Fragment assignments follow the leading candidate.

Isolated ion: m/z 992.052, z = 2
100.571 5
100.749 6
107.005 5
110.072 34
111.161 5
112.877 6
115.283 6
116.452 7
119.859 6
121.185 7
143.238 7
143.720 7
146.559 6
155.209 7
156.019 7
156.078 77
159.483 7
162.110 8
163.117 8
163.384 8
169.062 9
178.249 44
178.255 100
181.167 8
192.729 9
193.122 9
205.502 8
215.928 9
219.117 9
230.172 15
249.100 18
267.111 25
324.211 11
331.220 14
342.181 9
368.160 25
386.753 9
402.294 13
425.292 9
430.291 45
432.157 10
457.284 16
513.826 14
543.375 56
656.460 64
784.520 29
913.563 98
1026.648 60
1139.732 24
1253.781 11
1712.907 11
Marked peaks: 110.07: immonium H | 156.08: y1 | 230.17: whole tag | 267.11: y2-18 | 331.22: b1 | 342.18: int INN | 368.16: y3-64 | 402.29: a2 | 430.29: b2 | 432.16: y3 | 543.38: b3 | 656.46: b4 | 784.52: b5 | 913.56: b6 | 1026.65: b7 | 1139.73: b8 | 1253.78: b9
Ranked matches: {"[TMT6plex]-TVLIQELINNIAM[Oxidation]EH": "99%"}
Elemental formula: C84[13C]4H148N21[15N]O27S; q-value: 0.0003; Protein match: ATP synthase subunit beta (atpD, B8FZ34); Residues: 159-173; Taxon: Desulfitobacterium hafniense; Cleavage: one end was not made by the enzyme; Order not shown by the fragments: N10-A12, M13-E14

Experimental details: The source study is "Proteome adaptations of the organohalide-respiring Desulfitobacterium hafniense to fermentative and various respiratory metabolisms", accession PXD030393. Species of origin: Desulfitobacterium hafniense DCB-2. Experimental condition: strain: DCB-2; material: cells; extract: OFF-Gel peptide fraction; fraction: 02. The sample was digested using trypsin. MS instrument: Orbitrap Fusion Lumos | fragmentation: HCD.